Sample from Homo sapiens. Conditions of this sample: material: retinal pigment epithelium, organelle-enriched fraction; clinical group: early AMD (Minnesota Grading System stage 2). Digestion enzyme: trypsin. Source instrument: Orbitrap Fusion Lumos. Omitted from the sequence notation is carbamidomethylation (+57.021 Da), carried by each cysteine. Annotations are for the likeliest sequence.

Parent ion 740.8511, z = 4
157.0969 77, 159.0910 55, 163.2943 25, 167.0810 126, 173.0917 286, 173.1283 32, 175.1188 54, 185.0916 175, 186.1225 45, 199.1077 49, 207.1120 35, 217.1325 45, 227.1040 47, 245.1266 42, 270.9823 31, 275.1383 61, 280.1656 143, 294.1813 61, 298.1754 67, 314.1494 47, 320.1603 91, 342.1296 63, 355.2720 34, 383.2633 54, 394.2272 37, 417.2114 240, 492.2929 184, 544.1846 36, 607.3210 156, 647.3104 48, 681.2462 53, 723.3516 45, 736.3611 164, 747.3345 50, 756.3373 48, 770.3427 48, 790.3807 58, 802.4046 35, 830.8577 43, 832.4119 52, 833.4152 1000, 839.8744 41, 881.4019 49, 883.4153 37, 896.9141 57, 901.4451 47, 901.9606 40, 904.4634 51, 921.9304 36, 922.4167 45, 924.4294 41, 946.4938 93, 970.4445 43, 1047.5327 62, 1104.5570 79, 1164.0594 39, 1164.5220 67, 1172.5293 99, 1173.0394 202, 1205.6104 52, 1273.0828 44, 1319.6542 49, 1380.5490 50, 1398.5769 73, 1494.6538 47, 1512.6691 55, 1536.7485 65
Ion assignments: y1 175.1188, y4 492.2929, y5 607.3210, y6 736.3611, y7 833.4152, y8 946.4938, y9 1047.5327, y10 1104.5570, y11 1205.6104, y12 1319.6542, y15²⁺ 832.4119, y21²⁺ 1172.5293, b2 173.0917, b3 320.1603, b4 417.2114, internal PS-CO 157.0969, internal PS-H2O 167.0810, internal PS 185.0916, internal PE-CO 199.1077, internal FP-CO 217.1325, internal PE 227.1040, internal FP 245.1266, internal PSL-H2O 280.1656, internal PSL 298.1754, internal PED 342.1296, internal PDTDD 544.1846, internal PDTDDH 681.2462, y21²⁺ 13C 1173.0394
Proposed peptide: TAFPSLPDTDDHKTDNTGTLPEDVAFR
Confidence: secure
PTMs: none
Monoisotopic mass: 2959.3836 Da
Explained intensity: 68%
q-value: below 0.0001
From protein: Acyl-coenzyme A diphosphatase NUDT19 (NUDT19, A8MXV4)
Measured neutral mass: 2959.375 Da